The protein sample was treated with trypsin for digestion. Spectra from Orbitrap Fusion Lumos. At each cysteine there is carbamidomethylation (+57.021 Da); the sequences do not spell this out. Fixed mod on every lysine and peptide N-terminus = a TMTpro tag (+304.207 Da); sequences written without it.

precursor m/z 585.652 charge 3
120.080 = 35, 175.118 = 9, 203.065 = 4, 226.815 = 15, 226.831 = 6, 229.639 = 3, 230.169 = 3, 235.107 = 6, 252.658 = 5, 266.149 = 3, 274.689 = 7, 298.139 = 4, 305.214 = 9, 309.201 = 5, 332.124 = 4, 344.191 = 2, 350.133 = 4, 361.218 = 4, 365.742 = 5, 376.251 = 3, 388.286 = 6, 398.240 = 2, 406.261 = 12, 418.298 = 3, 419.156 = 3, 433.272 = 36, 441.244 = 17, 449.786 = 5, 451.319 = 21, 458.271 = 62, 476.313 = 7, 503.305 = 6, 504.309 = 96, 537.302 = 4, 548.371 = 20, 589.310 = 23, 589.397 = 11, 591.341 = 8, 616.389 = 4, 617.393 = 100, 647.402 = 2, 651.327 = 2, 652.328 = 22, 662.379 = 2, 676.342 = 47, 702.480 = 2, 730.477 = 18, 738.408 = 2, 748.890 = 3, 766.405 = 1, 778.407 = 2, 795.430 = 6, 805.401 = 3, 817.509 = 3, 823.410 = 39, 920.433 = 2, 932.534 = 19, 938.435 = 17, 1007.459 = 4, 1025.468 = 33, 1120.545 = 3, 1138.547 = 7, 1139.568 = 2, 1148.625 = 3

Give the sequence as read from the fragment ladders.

The precursor ion at m/z 585.652 carries charge 3+, so its neutral mass is 1753.934 Da.

The y ions, taken from the C-terminus, build up from water plus a proton (19.018):
y1 175.118: +156.100 = R
y3 361.218: +186.100 = tentatively S + V, order unknown
y4 458.271: +97.053 = P
y5 589.310: +131.039 = M
y6 676.342: +87.032 = S
y7 823.410: +147.068 = F
y8 938.435: +115.025 = D
y9 1025.468: +87.033 = S
y10 1138.547: +113.079 = L/I
End of the y ladder to MH+: 616.39 = a mass that would fit R + R, after taking off the terminal +304.21

b fragments, read from the N-terminus, starting with one proton (1.007):
b1 433.272: +432.265 = Q with the terminal +304.21
b2 504.309: +71.037 = A
b3 617.393: +113.084 = L/I
b4 730.477: +113.084 = L/I
b5 817.509: +87.032 = S
b6 932.534: +115.025 = D

Reading, N- to C-terminus: QALLSDFSMP<186.100>R (unresolved stretches are given as masses). Mass does not tell L from I, so L stands for either.

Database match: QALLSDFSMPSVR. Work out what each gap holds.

SV weighs 186.100, for the gap of 186.100.
Total: 1753.936 Da calculated, 1753.934 Da from the precursor.

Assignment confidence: near certain, 99%
Peaks accounted for: 175.118 y1, 361.218 y3, 458.271 y4, 229.639 y4++, 589.310 y5, 676.342 y6, 823.410 y7, 938.435 y8, 1025.468 y9, 1138.547 y10, 433.272 b1, 504.309 b2, 617.393 b3, 730.477 b4, 817.509 b5, 932.534 b6, 344.191 y3-NH3, 441.244 y4-NH3, 805.401 y7-H2O, 920.433 y8-H2O, 1007.459 y9-H2O, 1120.545 y10-H2O, 1148.625 b8-H2O, 476.313 a2, 589.397 a3, 702.480 a4, 203.065 internal-SD, 235.107 internal-FS, 332.124 internal-SDF-H2O, 350.133 internal-SDF, 120.080 immonium F, 305.214 cleaved tag